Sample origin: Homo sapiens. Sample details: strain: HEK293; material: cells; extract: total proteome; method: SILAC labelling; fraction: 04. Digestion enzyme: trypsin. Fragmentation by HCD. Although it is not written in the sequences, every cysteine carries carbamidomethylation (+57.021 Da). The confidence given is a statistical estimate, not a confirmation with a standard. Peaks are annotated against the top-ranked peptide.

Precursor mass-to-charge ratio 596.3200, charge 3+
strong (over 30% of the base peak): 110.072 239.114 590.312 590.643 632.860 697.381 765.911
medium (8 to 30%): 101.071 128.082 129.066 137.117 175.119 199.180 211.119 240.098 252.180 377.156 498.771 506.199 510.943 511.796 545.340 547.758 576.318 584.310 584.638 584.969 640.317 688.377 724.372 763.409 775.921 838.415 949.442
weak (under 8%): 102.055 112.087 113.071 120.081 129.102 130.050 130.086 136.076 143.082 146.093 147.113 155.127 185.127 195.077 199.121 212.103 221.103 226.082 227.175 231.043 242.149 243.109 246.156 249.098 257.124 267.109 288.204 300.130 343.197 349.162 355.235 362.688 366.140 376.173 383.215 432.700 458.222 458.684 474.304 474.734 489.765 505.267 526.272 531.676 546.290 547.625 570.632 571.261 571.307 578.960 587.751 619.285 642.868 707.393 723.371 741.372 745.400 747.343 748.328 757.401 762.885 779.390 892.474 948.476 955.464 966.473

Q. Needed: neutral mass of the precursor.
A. Using (m/z − 1.00728) × 3, the mass is 1785.938 Da.

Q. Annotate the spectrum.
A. 175.119 -> y1, 246.156 -> y2, 383.215 -> y3, 640.317 -> y5, 511.796 -> y8^2, 576.318 -> y9^2, 632.860 -> y10^2, 697.381 -> y11^2, 765.911 -> y12^2, 510.943 -> y12^3, 257.124 -> b2, 779.390 -> y6-NH3, 892.474 -> y7-NH3, 688.377 -> y11-H2O^2, 757.401 -> y12-NH3^2, 239.114 -> b2-H2O, 240.098 -> b2-NH3, 376.173 -> b3-H2O, 377.156 -> b3-NH3, 506.199 -> b4-NH3, 619.285 -> b5-NH3, 747.343 -> b6-H2O, 748.328 -> b6-NH3, 762.885 -> b12-NH3^2, 101.071 -> a1, 590.312 -> prec-H2O^3, 590.643 -> prec-NH3^3, 199.180 -> int. LL-CO, 227.175 -> int. LL, 249.098 -> int. HE-H2O, 267.109 -> int. HE, 102.055 -> imm E, 110.072 -> imm H, 112.087 -> imm R-NH3

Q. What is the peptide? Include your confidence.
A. QQHELELLREQHAR
Conf.: 90%
Other contenders: none